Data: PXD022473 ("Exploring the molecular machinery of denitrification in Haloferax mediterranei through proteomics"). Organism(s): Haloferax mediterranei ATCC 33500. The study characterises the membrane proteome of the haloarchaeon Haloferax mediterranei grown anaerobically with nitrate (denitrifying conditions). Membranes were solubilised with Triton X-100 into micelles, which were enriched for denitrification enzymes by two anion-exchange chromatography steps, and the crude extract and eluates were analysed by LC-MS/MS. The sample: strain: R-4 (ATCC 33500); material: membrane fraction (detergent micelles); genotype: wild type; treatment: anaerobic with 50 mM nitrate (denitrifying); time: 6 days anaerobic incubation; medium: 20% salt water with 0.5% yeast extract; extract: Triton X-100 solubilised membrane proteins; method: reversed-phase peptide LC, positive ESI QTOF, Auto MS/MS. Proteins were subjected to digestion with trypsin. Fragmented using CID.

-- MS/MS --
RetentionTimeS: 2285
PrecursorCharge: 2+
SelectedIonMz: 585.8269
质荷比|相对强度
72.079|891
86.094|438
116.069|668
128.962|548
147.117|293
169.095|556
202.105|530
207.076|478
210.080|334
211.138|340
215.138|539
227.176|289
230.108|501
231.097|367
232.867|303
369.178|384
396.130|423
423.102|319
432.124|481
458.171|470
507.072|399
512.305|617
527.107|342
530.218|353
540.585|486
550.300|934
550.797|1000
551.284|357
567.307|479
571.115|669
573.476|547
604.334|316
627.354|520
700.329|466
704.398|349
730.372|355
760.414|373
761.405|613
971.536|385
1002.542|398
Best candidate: APIEGVGTAEVK, 90%
Mods: none
Mass error: +8.6 ppm
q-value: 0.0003
Protein: Thioesterase (fcbC, I3R5K6)
Order taken from the database: I3-E4, G5-V6, G7-K12
Interpreted peaks: y(11)++ iso1 (550.797) | y(11)++ (550.300) | V immonium (72.079) | b(2)+ (169.095) | b(6)+ (567.307) | L/I immonium (86.094) | y(10)+ (1002.542) | y(8)+ (760.414) | y(6)+ (604.334)